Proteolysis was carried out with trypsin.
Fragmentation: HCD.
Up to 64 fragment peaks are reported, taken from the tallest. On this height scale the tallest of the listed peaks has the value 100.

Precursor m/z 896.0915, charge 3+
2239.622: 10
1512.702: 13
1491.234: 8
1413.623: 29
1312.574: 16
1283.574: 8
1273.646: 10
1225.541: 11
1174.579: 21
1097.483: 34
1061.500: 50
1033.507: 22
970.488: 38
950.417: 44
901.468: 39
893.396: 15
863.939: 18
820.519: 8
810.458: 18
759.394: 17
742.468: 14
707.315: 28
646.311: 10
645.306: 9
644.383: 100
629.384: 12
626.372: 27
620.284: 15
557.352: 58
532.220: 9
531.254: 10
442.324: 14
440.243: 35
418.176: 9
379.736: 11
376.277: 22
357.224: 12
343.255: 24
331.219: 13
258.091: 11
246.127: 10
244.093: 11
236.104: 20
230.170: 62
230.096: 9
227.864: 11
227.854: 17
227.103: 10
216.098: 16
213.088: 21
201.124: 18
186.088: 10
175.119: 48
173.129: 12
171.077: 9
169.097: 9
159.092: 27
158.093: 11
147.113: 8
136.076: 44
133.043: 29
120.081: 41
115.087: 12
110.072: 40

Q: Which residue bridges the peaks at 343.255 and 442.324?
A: gap=99.069; residue=valine (V); residue mass=99.068

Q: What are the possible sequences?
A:
1. [TMT6plex]-LVDSPC[Carbamidomethyl]C[Carbamidomethyl]IVTSQFGWSANMER (confident)

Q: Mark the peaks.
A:
120.081 Imm-F
133.043 Imm-C(cam)
158.093 y1-NH3
159.092 Imm-W
173.129 internal VT-CO
175.119 y1
186.088 internal AN
201.124 internal VT
216.098 internal SQ
230.096 internal PC[Carbamidomethyl]-CO
230.170 cleaved tag
258.091 internal PC[Carbamidomethyl]
343.255 b1
418.176 y3-NH3
442.324 b2
532.220 y4-NH3
557.352 b3
620.284 y5
626.372 b4-H2O
644.383 b4
707.315 y6
893.396 y7
901.468 b6
950.417 y8
1033.507 a7
1061.500 b7
1097.483 y9
1174.579 b8
1225.541 y10
1273.646 b9
1312.574 y11
1413.623 y12
1512.702 y13

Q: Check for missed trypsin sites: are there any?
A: None present.

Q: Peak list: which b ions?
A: b1, b2, b3, b4, b6, b7, b8 and b9.

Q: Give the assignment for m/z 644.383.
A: The peak at m/z 644.383 is assigned to b4, which represents the first 4 residues (LVDS), charge 1+.